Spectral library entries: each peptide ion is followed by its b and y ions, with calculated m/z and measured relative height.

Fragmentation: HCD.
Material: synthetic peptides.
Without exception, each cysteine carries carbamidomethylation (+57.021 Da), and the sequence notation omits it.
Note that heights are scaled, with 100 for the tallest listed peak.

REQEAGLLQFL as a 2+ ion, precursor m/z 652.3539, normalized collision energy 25
132.1019 = 6 y1
279.1703 = 54 y2
392.7010 = 12 b7^2
407.2289 = 10 y3
414.2096 = 2 b3
449.2431 = 31 b8^2
513.2723 = 17 b9^2
520.3130 = 4 y4
543.2521 = 4 b4
586.8066 = 30 b10^2
614.2892 = 6 b5
671.3107 = 10 b6
784.3948 = 60 b7
897.4789 = 48 b8
1025.5375 = 100 b9
1172.6058 = 4 b10

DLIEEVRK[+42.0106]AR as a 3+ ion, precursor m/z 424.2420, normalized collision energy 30
175.1190 = 3 y1
229.1183 = 6 b2
336.2192 = 11 y5^2
400.7405 = 7 y6^2
465.2618 = 39 y7^2
513.2849 = 2 b8^2
521.8038 = 100 y8^2

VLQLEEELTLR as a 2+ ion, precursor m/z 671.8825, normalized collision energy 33
175.1190 = 21 y1
213.1598 = 40 b2
288.2030 = 15 y2
341.2183 = 52 b3
389.2507 = 30 y3
454.3024 = 6 b4
502.3347 = 26 y4
565.8062 = 2 y9^2
583.3450 = 1 b5
631.3774 = 32 y5
760.4199 = 53 y6
889.4625 = 89 y7
1002.5466 = 100 y8
1130.6052 = 42 y9
1243.6892 = 3 y10

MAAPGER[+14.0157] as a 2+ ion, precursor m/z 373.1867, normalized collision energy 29
189.1346 = 24 y1
203.0849 = 56 b2
236.6293 = 50 y4^2
272.1479 = 4 y5^2
274.1220 = 18 b3
318.1772 = 2 y2
375.1987 = 19 y3
472.2514 = 100 y4
543.2885 = 50 y5
614.3256 = 49 y6

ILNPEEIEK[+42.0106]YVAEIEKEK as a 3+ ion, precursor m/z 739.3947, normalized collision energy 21
227.1754 = 20 b2
341.2183 = 16 b3
704.3719 = 1 y11^2
825.4352 = 2 y13^2
846.4567 = 1 y7
889.9565 = 3 y14^2
938.4829 = 90 b8
995.5044 = 100 y16^2
1052.0464 = 11 y17^2

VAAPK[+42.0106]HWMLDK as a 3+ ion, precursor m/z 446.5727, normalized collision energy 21
147.1128 = 2 y1
171.1128 = 23 b2
242.1499 = 4 b3
262.1397 = 2 y2
339.2027 = 1 b4
375.2238 = 2 y3
500.2577 = 3 y7^2
506.2643 = 2 y4
548.7841 = 65 y8^2
584.3026 = 100 y9^2
619.8212 = 57 y10^2
692.3436 = 3 y5
829.4025 = 3 y6
999.5081 = 1 y7
1096.5608 = 3 y8